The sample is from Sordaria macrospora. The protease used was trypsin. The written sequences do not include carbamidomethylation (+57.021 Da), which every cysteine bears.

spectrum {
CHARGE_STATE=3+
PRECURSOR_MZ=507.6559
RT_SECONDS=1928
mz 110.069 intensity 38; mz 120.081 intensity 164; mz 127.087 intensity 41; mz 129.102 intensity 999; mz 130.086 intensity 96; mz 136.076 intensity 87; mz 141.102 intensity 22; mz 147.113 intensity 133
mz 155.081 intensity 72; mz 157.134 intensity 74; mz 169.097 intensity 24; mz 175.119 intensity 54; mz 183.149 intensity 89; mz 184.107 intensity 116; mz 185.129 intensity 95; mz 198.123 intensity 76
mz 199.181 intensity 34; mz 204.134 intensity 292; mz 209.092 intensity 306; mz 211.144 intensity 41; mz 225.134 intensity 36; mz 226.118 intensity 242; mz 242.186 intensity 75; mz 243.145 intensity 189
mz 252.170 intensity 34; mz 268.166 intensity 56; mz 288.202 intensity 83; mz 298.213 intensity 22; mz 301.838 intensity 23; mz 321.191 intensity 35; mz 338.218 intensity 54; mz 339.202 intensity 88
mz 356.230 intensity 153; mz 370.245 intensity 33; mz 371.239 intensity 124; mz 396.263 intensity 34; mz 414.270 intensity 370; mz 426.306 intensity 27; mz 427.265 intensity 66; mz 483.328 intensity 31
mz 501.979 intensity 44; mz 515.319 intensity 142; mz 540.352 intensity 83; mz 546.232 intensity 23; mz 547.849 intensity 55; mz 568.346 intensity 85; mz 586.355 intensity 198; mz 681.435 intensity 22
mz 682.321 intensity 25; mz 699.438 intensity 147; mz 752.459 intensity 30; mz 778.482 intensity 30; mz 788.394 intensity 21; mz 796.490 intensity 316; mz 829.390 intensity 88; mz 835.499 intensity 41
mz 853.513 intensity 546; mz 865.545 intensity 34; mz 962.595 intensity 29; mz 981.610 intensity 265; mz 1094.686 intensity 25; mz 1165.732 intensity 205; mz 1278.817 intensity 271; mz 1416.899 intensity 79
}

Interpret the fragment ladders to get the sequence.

Charge 3+ and m/z 507.6559 put the neutral mass of the precursor at 1519.946 Da.

y series, C-terminal end first, starting from the mass of water plus a proton (19.018):
y1 147.113: +128.095 = K
y2 204.134: +57.021 = G
y4 414.270: +210.136 = a gap that may be L/I + P (this step gives no order)
y5 515.319: +101.049 = T
y6 586.355: +71.036 = A
y7 699.438: +113.083 = L/I
y8 796.490: +97.052 = P
y9 853.513: +57.023 = G
y10 981.610: +128.097 = K
y11 1094.686: +113.076 = L/I
y12 1165.732: +71.046 = A
y13 1278.817: +113.085 = L/I
Going from the last y ion to the whole peptide (MH+): 242.14 = a gap that may be E + L/I, or K + N (this step gives no order)

b series (read from the N-terminus; start 1.007, a proton):
b2 243.145: +242.138 = a gap that may be E + L/I, or K + N (this step gives no order)
b3 356.230: +113.085 = L/I
b4 427.265: +71.035 = A
b5 540.352: +113.087 = L/I

Result: <gap 242.138>LALKGPLAT<gap 210.136>GK, incomplete where a mass is shown. Each L may be isoleucine.

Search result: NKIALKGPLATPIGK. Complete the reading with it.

242.138 = NK (calculated 242.138)
210.136 = PI (calculated 210.137)
Calculated mass 1519.945 Da; observed 1519.946 Da.

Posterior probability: 0.99
Peaks accounted for: y1-H2O at 129.102, y9 at 853.513, y4 at 414.270, y8 at 796.490, y2 at 204.134, y13 at 1278.817, y10 at 981.610, b2-NH3 at 226.118, y12 at 1165.732, y6 at 586.355, b2 at 243.145, b3 at 356.230, y7 at 699.438, y5 at 515.319, y1 at 147.113, y1-NH3 at 130.086, int. IA at 185.129, int. PL-CO at 183.149, b3-NH3 at 339.202, y6-H2O at 568.346, b5 at 540.352, int. KI at 242.186, int. IA-CO at 157.134, int. GP at 155.081, b4 at 427.265, int. GPL at 268.166, y11^2+ at 547.849, b3-H2O at 338.218, p-NH3^3+ at 501.979, int. PL at 211.144, int. GP-CO at 127.087, y9-H2O at 835.499, b2-H2O at 225.134, y4-H2O at 396.263, int. ALKG at 370.245, y8-H2O at 778.482, int. KIAL at 426.306, y11 at 1094.686, int. IAL at 298.213, y7-H2O at 681.435